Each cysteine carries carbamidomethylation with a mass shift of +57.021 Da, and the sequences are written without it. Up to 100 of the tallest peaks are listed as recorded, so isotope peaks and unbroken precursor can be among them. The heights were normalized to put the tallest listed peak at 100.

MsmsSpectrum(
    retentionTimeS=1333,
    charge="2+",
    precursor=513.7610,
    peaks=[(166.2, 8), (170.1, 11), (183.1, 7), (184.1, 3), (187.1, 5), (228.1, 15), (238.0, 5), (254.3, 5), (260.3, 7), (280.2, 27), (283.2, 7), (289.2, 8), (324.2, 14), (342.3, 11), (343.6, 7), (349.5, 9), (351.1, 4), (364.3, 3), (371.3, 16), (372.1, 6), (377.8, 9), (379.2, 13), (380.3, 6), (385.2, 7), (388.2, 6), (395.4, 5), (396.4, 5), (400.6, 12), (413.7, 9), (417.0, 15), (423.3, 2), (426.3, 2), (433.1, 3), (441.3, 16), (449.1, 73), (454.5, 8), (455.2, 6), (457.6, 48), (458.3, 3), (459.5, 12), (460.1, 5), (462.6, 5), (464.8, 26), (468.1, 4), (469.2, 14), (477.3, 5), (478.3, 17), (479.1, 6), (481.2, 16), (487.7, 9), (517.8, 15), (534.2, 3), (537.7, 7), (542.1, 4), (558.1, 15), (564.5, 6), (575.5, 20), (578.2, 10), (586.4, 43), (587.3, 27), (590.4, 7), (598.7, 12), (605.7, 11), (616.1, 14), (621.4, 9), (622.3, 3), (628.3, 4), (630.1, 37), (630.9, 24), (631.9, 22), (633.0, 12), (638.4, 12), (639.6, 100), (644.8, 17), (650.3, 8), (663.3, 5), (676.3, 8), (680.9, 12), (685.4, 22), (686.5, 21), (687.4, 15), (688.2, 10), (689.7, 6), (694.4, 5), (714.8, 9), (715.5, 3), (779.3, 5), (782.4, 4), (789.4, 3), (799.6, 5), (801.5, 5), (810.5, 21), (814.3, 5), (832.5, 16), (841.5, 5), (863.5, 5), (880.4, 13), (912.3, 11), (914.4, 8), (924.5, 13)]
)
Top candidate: LNNVHACAK, 0.99
Precursor mass error: -0.2 ppm
Share of listed intensity explained: 23%
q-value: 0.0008
Source protein: Complement component C8 beta chain (C8B, P07358)
Position in protein: 372-380
Species: Homo sapiens
Specificity: one end was not made by the enzyme
Order not fixed by the main ion series: A6-A8
Fragment assignments: 228.1: b(2) | 324.2: b(3)-H2O | 342.3: b(3) | 423.3: b(4)-H2O | 441.3: b(4) | 449.1: y(4) | 457.6: y(8)^2 | 578.2: b(5) | 586.4: y(5) | 685.4: y(6) | 782.4: y(7)-NH3 | 863.5: b(8)-NH3 | 880.4: b(8)

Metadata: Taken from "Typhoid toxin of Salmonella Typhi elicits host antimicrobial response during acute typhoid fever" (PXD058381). Source organism: Homo sapiens. Plasma immunodepleted of 14 abundant proteins (MARS-14), acetone precipitated, S-Trap trypsin digestion; nanoLC (125 min gradient, C18) on Orbitrap Elite, label-free quantification with MaxQuant. The peptides come from proteins digested with trypsin. The peptide ions were fragmented by CID; the mass spectrometer was LTQ Orbitrap Elite. Low-resolution MS/MS; allow 0.5 m/z on fragment masses.